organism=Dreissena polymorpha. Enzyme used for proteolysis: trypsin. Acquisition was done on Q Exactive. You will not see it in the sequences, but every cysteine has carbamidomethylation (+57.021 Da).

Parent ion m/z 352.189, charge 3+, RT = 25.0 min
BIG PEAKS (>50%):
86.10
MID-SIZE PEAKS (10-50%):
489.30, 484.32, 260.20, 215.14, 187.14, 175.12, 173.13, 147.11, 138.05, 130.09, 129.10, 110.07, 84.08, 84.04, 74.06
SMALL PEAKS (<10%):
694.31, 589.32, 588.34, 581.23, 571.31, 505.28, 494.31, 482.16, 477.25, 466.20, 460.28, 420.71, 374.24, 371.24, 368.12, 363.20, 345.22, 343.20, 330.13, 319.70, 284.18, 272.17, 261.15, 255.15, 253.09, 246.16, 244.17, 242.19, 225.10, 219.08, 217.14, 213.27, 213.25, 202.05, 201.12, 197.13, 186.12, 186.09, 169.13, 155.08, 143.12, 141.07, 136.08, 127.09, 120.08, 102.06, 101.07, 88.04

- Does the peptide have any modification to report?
  Modifications to report: none.

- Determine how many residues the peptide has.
  Peptide length = 9 residues.

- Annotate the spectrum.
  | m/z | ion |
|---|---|
| 74.06 | y1++ |
| 84.08 | imm(K-NH3) |
| 86.10 | imm(L/I) |
| 88.04 | imm(D) |
| 110.07 | imm(H) |
| 129.10 | y1-H2O |
| 130.09 | y1-NH3 |
| 147.11 | y1 |
| 187.14 | a2 |
| 197.13 | b2-H2O |
| 215.14 | b2 |
| 225.10 | internal DH-CO |
| 242.19 | y2-H2O |
| 253.09 | internal DH |
| 260.20 | y2 |
| 363.20 | y6++ |
| 368.12 | internal DHD |
| 420.71 | y7++ |
| 466.20 | internal HDNV |
| 477.25 | y8++ |
| 482.16 | internal DHDN |
| 571.31 | y5-NH3 |
| 588.34 | y5 |

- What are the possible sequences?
  TLDHDNVLK (confident)